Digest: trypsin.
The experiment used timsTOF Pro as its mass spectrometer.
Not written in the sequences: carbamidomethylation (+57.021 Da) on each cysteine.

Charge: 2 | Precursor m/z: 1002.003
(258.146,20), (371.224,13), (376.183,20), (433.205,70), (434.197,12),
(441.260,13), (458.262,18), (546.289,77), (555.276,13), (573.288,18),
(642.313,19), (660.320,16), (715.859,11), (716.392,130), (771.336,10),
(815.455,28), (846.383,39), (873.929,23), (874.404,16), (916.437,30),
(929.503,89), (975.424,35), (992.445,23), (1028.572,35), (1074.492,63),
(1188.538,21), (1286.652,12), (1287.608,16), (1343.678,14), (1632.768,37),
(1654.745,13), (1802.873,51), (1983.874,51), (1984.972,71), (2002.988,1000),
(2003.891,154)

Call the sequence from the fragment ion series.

A neutral mass of 2001.991 Da follows from the precursor at m/z 1002.003 with charge 2+.

Reading the y ions from the C-terminus, with water plus a proton (19.018) as the start:
y? 376.183: +357.165 = a gap (residues unknown)
y? 433.205: +57.022 = G
y? 546.289: +113.084 = L/I
y? 716.392: +170.103 = maybe A + V, or G + L/I; order not shown
y? 815.455: +99.063 = V
y? 929.503: +114.048 = N
y? 1028.572: +99.069 = V
y? 1286.652: +258.080 = possibly E + E
y? 1343.678: +57.026 = G
y? 1632.768: +289.090 = maybe C(+57.02) + E; order not shown
y? 1802.873: +170.105 = maybe A + V, or G + L/I; order not shown
Delta (MH+ - last y): 200.13 = maybe L/I + S, or T + V; order not shown

Starting from a proton (1.007), the b series reads from the N-terminus:
b? 258.146: +257.139 = maybe E + K, or R + T; order not shown
b? 371.224: +113.078 = L/I
b? 458.262: +87.038 = S
b? 573.288: +115.026 = D
b? 660.320: +87.032 = S
b? 846.383: +186.063 = maybe W, or A + D, or E + G; order not shown
b? 975.424: +129.041 = E
b? 1074.492: +99.068 = V
b? 1188.538: +114.046 = N
b? 1287.608: +99.070 = V

Given the precursor mass, the b ion at 258.146 and the y ion at 1802.873 break bonds that are 57.01 apart: G
Given the precursor mass, the b ion at 846.383 and the y ion at 1286.652 break bonds that are 129.03 apart: E

Combined: [gap 200.13]GLSDSGEEVNV[gap 170.103]LG[gap 357.165]. These steps give only the mass of each gap. L stands for leucine or isoleucine, which have the same mass.

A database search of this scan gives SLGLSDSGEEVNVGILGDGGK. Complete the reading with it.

Gap 200.13 -> SL (200.116)
Gap 170.103 -> GI (170.106)
Gap 357.165 -> DGGK (357.165)
Whole peptide: calculated 2001.985 Da, measured 2001.991.

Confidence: 99%
Peak annotations: 258.146 [b3] | 371.224 [b4] | 376.183 [y4] | 433.205 [y5] | 458.262 [b5] | 546.289 [y6] | 555.276 [b6-18] | 573.288 [b6] | 642.313 [b7-18] | 660.320 [b7] | 715.859 [y15(2+)] | 716.392 [y8] | 815.455 [y9] | 846.383 [b9] | 929.503 [y10] | 975.424 [b10] | 1028.572 [y11] | 1074.492 [b11] | 1188.538 [b12] | 1286.652 [y13] | 1287.608 [b13] | 1343.678 [y14] | 1632.768 [y17] | 1802.873 [y19] | 2002.988 [precursor]